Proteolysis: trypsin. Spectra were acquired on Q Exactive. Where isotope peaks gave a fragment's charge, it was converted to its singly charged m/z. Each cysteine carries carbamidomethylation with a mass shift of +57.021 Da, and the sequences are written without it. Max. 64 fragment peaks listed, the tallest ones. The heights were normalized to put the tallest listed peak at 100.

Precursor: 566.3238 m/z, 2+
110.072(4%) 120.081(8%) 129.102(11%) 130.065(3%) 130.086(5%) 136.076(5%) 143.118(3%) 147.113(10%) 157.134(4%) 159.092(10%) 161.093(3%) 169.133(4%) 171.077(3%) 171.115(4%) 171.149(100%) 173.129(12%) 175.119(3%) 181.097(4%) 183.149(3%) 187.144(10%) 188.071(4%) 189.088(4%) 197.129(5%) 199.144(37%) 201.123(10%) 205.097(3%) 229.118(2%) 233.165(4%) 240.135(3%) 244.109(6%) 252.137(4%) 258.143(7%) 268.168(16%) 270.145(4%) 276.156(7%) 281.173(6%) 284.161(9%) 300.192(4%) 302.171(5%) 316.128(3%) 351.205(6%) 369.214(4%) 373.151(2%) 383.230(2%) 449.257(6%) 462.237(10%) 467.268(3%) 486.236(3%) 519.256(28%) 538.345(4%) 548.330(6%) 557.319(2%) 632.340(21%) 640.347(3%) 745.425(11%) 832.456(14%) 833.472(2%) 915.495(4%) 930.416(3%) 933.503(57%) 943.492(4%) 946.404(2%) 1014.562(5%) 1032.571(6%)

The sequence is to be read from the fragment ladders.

The precursor is at m/z 566.3238, its charge is 2+, and its neutral mass is 1130.633 Da.

From the C-terminus, the y series, with water plus one proton (19.018) as its origin:
y1 147.113: +128.095 = K
y2 276.156: +129.043 = E
y3 462.237: +186.081 = W
y4 519.256: +57.019 = G
y5 632.340: +113.084 = L/I
y6 745.425: +113.085 = L/I
y7 832.456: +87.031 = S
y8 933.503: +101.047 = T
y9 1032.571: +99.068 = V
Gap from the last y ion to MH+: 99.07 = V

The b series goes from the N-terminus, and its starting value is a proton (1.007):
b2 199.144: +198.137 = perhaps V + V
b3 300.192: +101.048 = T

It matches VVTSLLGWEK, which is 1130.634 Da by calculation. Telling L from I takes more than these masses.

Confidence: near certain, 99%
Assigned peaks: 129.102 is y1-H2O, 130.086 is y1-NH3, 143.118 is int. LG-CO, 147.113 is y1, 159.092 is Imm-W, 161.093 is int. TS-CO, 171.077 is int. TS-H2O, 171.115 is int. LG, 171.149 is a2, 173.129 is int. VT-CO, 189.088 is int. TS, 199.144 is b2, 201.123 is int. VT, 244.109 is int. GW, 258.143 is y2-H2O, 276.156 is y2, 284.161 is int. TSL-H2O, 300.192 is b3, 302.171 is int. TSL, 316.128 is int. WE, 369.214 is b4-H2O, 373.151 is int. GWE, 462.237 is y3, 486.236 is int. LGWE, 519.256 is y4, 557.319 is precursor-H2O 2+, 632.340 is y5, 745.425 is y6, 832.456 is y7, 915.495 is y8-H2O, 933.503 is y8, 1014.562 is y9-H2O, 1032.571 is y9